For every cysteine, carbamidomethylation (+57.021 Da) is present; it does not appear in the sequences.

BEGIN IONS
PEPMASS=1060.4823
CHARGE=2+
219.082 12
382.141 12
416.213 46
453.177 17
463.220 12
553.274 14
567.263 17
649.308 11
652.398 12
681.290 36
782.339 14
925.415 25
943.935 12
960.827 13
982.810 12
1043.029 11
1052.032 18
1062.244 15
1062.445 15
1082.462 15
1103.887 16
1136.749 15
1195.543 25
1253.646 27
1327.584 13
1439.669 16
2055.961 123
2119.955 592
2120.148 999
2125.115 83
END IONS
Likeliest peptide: AM[Oxidation]YAIDLMLNWDNHPDGK, probability 90%
Modifications: oxidation on M2 | Chemical formula: C93H138N24O29S2 | Calculated monoisotopic mass: 2118.9503 Da | Intensity explained: 37% | Bond coverage: 9 of 17 | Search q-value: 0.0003 | Species: Mus musculus | Observed mass: 2118.950 Da | Stretches of unproven order: A1-M2, I5-D6, L7-M8, N10-W11, D12-N13, P15-K18
Fragment annotation: b2 219.082; b3 382.141; y4 416.213; b4 453.177; y5 553.274; y6-H2O 649.308; b6 681.290; y7 782.339; b8 925.415; y9 1082.462; y10 1195.543; y12 1439.669; precursor 2119.955

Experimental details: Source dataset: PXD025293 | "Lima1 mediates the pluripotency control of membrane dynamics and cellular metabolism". Sample origin: Mus musculus. Sample conditions: treatment: proximity-dependent biotinylation of Lima1 interactors; extract: anti-biotin antibody enrichment of biotinylated peptides. Proteolysis was carried out with trypsin. MS/MS acquired on timsTOF Pro. Fragment peaks have been charge-reduced to 1+ wherever their charge could be determined.